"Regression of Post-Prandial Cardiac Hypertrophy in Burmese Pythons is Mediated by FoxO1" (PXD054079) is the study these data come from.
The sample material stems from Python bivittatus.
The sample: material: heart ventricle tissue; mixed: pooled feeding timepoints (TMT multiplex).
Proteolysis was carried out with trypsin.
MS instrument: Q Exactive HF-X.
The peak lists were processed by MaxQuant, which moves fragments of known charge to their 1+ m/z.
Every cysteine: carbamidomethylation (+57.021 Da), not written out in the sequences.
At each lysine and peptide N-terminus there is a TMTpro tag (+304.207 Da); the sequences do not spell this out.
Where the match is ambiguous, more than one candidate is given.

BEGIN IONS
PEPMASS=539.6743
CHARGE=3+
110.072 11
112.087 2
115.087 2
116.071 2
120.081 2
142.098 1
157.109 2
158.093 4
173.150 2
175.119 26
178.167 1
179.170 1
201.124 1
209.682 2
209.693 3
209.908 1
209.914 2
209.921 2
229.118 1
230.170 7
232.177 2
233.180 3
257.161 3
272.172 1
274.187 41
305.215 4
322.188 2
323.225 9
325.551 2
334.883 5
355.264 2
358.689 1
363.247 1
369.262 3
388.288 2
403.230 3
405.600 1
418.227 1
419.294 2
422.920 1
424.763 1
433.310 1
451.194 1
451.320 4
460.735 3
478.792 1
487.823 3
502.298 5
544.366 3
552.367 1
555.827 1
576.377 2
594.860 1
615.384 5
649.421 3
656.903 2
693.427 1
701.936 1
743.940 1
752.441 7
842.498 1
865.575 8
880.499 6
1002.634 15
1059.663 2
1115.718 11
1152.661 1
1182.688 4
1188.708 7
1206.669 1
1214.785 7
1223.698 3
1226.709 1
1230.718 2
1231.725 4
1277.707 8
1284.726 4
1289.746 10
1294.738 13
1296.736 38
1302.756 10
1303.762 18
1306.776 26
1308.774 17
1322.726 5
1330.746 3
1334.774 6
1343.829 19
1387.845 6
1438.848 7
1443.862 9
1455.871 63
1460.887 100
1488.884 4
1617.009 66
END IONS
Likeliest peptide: KQHLVEVR (near certain)
Formula: C60[13C]14H127N17[15N]4O18 | Calculated mass: 1616.0019 Da | Intensity explained: 34% | Bond coverage: 7 of 7 | Protein match: Dynein heavy chain, cytosolic (DYNC1H1, A0A9F3QUA9) | Species: Python bivittatus | Residues the ladder does not order: none
Matched peaks:
110.072: immonium H
112.087: immonium R-17
157.109: y1-18
158.093: y1-17
175.119: y1
257.161: y2-17
274.187: y2
305.215: tag ion
369.262: b1^2
403.230: y3
502.298: y4
615.384: y5
752.441: y6
865.575: b2
880.499: y7
1002.634: b3
1115.718: b4
1214.785: b5
1343.829: b6
1617.009: precursor